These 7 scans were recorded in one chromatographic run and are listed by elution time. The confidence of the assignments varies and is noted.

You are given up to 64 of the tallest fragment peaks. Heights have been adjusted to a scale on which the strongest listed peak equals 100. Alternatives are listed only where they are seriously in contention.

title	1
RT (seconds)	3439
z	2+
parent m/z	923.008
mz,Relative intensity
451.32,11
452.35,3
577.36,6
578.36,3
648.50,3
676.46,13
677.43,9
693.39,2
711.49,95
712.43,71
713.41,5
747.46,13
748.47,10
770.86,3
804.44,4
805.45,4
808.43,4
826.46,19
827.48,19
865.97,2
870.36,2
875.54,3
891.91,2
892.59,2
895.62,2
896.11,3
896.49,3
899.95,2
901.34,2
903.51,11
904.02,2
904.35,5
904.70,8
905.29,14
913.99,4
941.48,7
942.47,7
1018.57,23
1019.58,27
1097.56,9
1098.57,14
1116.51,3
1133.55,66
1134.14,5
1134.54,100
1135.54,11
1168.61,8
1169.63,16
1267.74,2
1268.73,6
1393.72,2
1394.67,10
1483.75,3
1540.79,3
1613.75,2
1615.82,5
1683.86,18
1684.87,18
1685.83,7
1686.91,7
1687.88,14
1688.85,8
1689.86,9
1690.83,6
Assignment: [TMTpro]-GSQVAGVDDPYK[TMTpro] as its M+1 isotope - 99%
Precursor neutral mass: 1844.001 Da (M+1 peak)
Ions assigned: 451.32 = y1; 452.35 = y1 isotope; 577.36 = b3; 648.50 = a4; 676.46 = b4; 693.39 = y3-H2O; 711.49 = y3; 747.46 = b5; 804.44 = b6; 808.43 = y4-H2O; 826.46 = y4; 875.54 = a7; 903.51 = b7; 941.48 = y5; 1018.57 = b8; 1097.56 = y7; 1116.51 = b9-NH3; 1133.55 = b9; 1168.61 = y8; 1267.74 = y9; 1393.72 = b11

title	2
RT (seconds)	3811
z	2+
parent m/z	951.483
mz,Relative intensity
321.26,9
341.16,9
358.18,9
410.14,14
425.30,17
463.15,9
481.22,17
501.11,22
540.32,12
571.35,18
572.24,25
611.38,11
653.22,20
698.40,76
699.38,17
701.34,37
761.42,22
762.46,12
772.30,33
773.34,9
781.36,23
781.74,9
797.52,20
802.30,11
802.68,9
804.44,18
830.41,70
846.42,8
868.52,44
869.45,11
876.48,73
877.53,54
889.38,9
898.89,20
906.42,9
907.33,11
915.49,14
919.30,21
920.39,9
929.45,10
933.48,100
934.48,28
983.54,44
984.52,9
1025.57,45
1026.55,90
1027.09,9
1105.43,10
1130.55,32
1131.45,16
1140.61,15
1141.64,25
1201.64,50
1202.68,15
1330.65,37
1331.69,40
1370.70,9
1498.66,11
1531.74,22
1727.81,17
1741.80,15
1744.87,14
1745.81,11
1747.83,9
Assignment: [TMTpro]-VQNDDPLEDAEPVR as its M+1 isotope - 20%; alternatively [TMTpro]-VQN[Deamidated]DDPLEDAEPVR - 10%
Precursor neutral mass: 1900.951 Da (M+1 peak)
Ions assigned (best match): 571.35 = y5; 761.42 = b4; 762.46 = b4 isotope; 876.48 = b5; 1025.57 = y9; 1140.61 = y10; 1330.65 = b9

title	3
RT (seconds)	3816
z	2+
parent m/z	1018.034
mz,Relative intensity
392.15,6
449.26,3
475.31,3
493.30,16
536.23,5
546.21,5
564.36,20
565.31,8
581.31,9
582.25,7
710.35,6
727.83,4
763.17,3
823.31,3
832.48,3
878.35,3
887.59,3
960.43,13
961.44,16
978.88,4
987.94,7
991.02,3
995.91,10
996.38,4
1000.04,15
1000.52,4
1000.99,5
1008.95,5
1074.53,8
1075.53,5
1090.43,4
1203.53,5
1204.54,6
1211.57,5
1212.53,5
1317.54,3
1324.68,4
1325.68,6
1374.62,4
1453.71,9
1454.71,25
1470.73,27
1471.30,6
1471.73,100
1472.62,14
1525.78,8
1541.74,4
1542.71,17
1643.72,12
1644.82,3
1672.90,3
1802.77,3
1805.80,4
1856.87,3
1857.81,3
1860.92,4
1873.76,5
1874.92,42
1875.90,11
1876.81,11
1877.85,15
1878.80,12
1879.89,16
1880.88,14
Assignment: [TMTpro]-STAPGLN[Deamidated]EHLEAFTSR - 80%; alternatively [TMTpro]-STAPGLNEHLEAFTSR as its M+1 isotope - 10%
Precursor neutral mass: 2034.053 Da
Ions assigned (best match): 392.15 = b1; 475.31 = b2-H2O; 493.30 = b2; 546.21 = b3-H2O; 564.36 = b3; 565.31 = b3 isotope; 581.31 = y5; 710.35 = y6; 823.31 = y7; 960.43 = y8; 1008.95 = precursor-H2O++; 1075.53 = b8; 1204.54 = y10; 1317.54 = y11; 1325.68 = b10; 1374.62 = y12; 1453.71 = y13-H2O; 1454.71 = b11; 1471.73 = y13; 1472.62 = y13 isotope; 1525.78 = b12; 1542.71 = y14; 1643.72 = y15; 1672.90 = b13; 1860.92 = b15

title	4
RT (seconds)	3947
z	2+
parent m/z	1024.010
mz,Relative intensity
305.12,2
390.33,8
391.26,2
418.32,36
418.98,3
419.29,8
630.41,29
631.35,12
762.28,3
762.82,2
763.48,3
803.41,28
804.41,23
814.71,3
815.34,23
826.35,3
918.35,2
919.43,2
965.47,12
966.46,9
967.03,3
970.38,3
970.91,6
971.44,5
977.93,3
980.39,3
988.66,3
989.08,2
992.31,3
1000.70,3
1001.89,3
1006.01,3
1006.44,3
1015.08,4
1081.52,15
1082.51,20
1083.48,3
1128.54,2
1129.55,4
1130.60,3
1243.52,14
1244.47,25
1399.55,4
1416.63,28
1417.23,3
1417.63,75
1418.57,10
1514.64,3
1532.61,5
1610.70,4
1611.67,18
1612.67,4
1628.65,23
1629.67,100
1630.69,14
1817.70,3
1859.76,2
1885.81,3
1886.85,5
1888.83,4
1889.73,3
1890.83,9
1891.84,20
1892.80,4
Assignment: [TMTpro]-LPDGYDYDGATAATVGR as its M+1 isotope - 85%
Precursor neutral mass: 2046.005 Da (M+1 peak)
Ions assigned: 390.33 = a1; 418.32 = b1; 630.41 = b3; 631.35 = b3 isotope; 803.41 = y9; 815.34 = y16++; 918.35 = y10; 965.47 = b6; 966.46 = b6 isotope; 1081.52 = y11; 1128.54 = b7; 1243.52 = b8; 1399.55 = y14-NH3; 1416.63 = y14; 1514.64 = y15-NH3; 1610.70 = y16-H2O; 1611.67 = y16-NH3; 1612.67 = y16-NH3 isotope; 1628.65 = y16

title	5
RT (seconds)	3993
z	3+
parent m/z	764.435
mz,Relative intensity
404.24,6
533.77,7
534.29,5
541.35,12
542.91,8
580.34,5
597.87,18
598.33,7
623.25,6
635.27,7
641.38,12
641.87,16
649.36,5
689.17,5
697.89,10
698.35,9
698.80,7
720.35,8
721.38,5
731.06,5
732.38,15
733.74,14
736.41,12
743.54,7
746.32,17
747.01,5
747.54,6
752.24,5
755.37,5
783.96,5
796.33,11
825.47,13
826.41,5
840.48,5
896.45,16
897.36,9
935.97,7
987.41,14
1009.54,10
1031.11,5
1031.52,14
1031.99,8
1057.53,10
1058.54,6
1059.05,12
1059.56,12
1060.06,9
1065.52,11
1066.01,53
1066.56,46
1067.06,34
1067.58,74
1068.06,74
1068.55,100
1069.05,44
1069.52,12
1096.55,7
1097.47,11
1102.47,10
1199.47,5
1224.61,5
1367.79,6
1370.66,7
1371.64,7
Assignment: [TMTpro]-K[TMTpro]GSGQQSIATTMAFVR as its M+1 isotope - 99%
Precursor neutral mass: 2290.283 Da (M+1 peak)
Ions assigned: 597.87 = b6++; 623.25 = y5; 641.87 = b7++; 697.89 = b8++; 733.74 = b9++; 783.96 = b10++; 825.47 = y7; 826.41 = y7 isotope; 896.45 = y8; 897.36 = y8 isotope; 1009.54 = y9; 1059.05 = b15++; 1066.56 = b5; 1096.55 = y10; 1224.61 = y11

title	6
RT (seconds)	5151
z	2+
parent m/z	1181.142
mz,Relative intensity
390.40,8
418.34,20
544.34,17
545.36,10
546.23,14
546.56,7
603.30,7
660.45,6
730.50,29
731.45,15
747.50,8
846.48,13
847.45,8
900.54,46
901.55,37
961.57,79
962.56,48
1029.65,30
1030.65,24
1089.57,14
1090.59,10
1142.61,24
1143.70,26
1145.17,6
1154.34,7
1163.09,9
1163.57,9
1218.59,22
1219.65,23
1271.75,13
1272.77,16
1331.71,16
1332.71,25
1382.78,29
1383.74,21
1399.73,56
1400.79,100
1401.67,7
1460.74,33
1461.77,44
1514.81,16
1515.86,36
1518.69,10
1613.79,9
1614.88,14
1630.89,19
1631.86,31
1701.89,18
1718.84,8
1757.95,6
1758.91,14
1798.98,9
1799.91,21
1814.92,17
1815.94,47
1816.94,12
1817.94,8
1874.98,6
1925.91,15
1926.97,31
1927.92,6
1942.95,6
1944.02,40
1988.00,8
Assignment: [TMTpro]-IQGGSVDQ[Deamidated]EIEGLSVGLQAR - 80%; alternatively [TMTpro]-IQGGSVDQEIEGLSVGLQAR as its M+1 isotope - 5%
Precursor neutral mass: 2360.269 Da
Ions assigned (best match): 390.40 = a1; 418.34 = b1; 544.34 = y5; 603.30 = b3; 660.45 = b4; 730.50 = y7; 731.45 = y7 isotope; 747.50 = b5; 846.48 = b6; 847.45 = b6 isotope; 900.54 = y9; 961.57 = b7; 962.56 = b7 isotope; 1029.65 = y10; 1030.65 = y10 isotope; 1090.59 = b8; 1142.61 = y11; 1219.65 = b9; 1271.75 = y12; 1332.71 = b10; 1382.78 = y13-H2O; 1400.79 = y13; 1401.67 = y13 isotope; 1461.77 = b11; 1515.86 = y14; 1518.69 = b12; 1613.79 = b13-H2O; 1614.88 = y15; 1631.86 = b13; 1701.89 = y16; 1718.84 = b14; 1758.91 = y17; 1798.98 = y18-NH3; 1799.91 = b15-H2O; 1815.94 = y18; 1816.94 = y18 isotope; 1874.98 = b16; 1925.91 = y19-H2O; 1926.97 = y19-NH3; 1927.92 = y19-NH3 isotope; 1944.02 = y19; 1988.00 = b17

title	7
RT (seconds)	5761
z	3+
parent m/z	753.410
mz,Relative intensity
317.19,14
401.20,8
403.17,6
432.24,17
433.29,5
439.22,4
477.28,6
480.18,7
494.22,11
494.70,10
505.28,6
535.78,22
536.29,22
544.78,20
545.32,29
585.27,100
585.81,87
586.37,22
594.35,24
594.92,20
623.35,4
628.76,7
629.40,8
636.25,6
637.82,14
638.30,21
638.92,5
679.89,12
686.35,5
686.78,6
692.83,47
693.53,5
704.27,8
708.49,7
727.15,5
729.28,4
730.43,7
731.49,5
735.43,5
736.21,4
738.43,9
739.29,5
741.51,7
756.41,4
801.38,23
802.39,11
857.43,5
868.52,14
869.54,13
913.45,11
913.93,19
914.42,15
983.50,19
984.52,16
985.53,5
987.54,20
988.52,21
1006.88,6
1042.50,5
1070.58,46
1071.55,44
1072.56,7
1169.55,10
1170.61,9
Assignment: [TMTpro]-EAPQAWTVSDLPLLDAAR as its M+1 isotope - 99%
Precursor neutral mass: 2257.208 Da (M+1 peak)
Ions assigned: 317.19 = y3; 432.24 = y4; 433.29 = y4 isotope; 477.28 = a2; 494.22 = b6++; 505.28 = b2; 536.29 = y10++; 544.78 = b7++; 545.32 = y5; 585.27 = y11++; 594.35 = b8++; 638.30 = b9++; 686.35 = b10-H2O++; 730.43 = b4; 738.43 = y7-NH3; 739.29 = y7-NH3 isotope; 801.38 = b5; 802.39 = b5 isotope; 868.52 = y8; 913.93 = b14++; 983.50 = y9; 987.54 = b6; 1070.58 = y10; 1169.55 = y11 or b8-H2O

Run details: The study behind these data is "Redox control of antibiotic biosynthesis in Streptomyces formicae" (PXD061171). Species sampled: Streptomyces formicae. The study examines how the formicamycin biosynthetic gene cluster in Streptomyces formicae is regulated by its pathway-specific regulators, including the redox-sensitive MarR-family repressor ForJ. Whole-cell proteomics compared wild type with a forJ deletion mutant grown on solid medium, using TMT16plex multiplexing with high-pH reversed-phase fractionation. The sample: material: whole-cell biomass; medium: SFM agar; time: 5 days growth. Cleavage enzyme: trypsin. Which instrument and fragmentation? Orbitrap Eclipse and CID. Fragment tolerance: 0.5 m/z.